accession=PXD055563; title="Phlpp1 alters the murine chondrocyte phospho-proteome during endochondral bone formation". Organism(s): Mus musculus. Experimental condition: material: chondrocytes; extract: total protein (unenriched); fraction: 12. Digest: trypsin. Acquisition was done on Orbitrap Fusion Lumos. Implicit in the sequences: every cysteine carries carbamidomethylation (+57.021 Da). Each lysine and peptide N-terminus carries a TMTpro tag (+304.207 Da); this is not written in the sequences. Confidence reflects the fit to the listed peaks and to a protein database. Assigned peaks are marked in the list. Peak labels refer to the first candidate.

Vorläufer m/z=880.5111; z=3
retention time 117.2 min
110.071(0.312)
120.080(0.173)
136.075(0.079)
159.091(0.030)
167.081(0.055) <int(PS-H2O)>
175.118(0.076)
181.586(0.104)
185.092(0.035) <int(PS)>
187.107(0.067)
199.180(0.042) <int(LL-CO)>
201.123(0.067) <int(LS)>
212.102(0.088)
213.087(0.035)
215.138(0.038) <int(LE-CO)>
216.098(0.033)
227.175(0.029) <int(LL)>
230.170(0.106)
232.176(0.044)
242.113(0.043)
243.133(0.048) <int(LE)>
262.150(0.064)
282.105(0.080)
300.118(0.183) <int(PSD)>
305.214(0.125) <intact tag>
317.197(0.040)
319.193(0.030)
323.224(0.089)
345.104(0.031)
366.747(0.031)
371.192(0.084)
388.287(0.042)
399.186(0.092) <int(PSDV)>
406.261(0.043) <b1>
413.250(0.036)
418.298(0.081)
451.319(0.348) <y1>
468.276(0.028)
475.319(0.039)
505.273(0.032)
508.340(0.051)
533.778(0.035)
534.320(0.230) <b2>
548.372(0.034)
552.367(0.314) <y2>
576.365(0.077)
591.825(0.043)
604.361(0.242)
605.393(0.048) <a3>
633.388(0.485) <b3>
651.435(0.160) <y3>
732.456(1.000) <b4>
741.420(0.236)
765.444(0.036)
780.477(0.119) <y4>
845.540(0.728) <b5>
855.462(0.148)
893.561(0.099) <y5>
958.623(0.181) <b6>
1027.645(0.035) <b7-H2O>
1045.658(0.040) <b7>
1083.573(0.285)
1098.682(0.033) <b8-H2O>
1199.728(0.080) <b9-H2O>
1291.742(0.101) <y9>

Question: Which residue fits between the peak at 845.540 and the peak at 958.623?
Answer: Measured gap 113.083 versus residue mass 113.084: a match to leucine or isoleucine (L/I).

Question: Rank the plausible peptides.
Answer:
1. TQVVLLSATMPSDVLEVTK, firm

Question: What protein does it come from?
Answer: Eukaryotic initiation factor 4A-I (Eif4a1, P60843), residues 207 to 225.

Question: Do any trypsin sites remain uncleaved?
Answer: No.